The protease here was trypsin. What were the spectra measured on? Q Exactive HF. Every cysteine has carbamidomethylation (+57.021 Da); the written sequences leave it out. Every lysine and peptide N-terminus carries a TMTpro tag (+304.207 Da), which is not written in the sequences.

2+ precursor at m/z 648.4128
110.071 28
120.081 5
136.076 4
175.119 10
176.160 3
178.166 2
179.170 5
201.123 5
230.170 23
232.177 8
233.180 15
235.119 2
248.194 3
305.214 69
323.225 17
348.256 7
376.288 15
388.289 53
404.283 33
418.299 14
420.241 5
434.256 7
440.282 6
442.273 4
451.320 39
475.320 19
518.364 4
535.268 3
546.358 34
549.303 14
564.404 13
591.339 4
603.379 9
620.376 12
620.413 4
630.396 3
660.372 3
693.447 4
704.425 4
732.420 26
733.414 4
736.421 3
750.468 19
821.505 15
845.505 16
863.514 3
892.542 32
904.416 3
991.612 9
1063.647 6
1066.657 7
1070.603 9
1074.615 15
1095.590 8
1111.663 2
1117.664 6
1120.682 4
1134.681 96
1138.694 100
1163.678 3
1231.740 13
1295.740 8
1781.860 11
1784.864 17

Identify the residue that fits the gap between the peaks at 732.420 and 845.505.
The step is 113.085; leucine or isoleucine (L/I) has residue mass 113.084 and matches it.

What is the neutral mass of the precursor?
1294.811 Da, i.e. (m/z − 1.00728) × 2.

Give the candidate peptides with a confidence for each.
VAAGELK, probability 99%

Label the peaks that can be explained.
305.214	whole tag
376.288	a1
404.283	b1
451.320	y1
475.320	b2
518.364	a3
546.358	b3
564.404	y2
603.379	b4
693.447	y3
704.425	a5
732.420	b5
750.468	y4
821.505	y5
845.505	b6
892.542	y6

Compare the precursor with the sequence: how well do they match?
Compared with the calculated m/z (648.4126), the error amounts to +0.4 ppm.

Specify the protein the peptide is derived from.
Histone deacetylase (Hdac5, A0A8I6G4R8), residues 807 to 813.

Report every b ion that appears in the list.
b1, b2, b3, b4, b5 and b6.